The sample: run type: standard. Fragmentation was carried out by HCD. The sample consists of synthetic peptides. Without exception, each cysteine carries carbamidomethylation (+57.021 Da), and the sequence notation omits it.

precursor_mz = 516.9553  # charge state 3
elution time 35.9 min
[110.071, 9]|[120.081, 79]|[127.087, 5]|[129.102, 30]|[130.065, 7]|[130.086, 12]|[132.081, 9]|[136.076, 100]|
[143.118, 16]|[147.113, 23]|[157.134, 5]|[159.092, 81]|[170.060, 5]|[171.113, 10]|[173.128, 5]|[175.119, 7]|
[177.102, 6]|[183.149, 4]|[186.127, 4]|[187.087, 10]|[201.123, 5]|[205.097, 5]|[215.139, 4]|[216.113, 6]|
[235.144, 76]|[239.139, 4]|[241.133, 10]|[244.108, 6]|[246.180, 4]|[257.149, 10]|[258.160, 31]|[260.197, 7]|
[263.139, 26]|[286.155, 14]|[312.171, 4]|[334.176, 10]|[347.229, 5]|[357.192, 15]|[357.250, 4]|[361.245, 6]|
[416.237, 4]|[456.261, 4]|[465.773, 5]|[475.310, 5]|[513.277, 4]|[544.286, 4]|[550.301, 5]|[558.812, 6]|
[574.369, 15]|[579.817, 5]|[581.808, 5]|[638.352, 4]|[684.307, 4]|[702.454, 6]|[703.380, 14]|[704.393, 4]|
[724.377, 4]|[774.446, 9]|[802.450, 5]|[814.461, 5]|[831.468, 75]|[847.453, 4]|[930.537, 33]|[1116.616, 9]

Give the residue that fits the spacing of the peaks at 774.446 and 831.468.
The interval measures 57.022 and matches glycine (G), residue mass 57.021.

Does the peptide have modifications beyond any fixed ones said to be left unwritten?
No modification to report.

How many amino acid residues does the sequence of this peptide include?
Peptide length = 14 residues.

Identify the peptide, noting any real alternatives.
1. YVAVWVGAEVRTAK (secure, 99%)

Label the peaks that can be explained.
ion	m/z
Y immonium	136.076
W immonium	159.092
a2	235.144
y8	831.468
y9	930.537
internal VW-CO	258.160
y1-H2O	129.102
b2	263.139
y1	147.113
internal VA-CO	143.118
internal AVW	357.192
y5	574.369
internal VW	286.155
y1-NH3	130.086
internal VA	171.113
b3	334.176
y10	1116.616
y7	774.446
y10²⁺	558.812
y2-NH3	201.123
y10-NH3²⁺	550.301
y9²⁺	465.773
internal VAVW	456.261
y8²⁺	416.237

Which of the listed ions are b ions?
b2 and b3.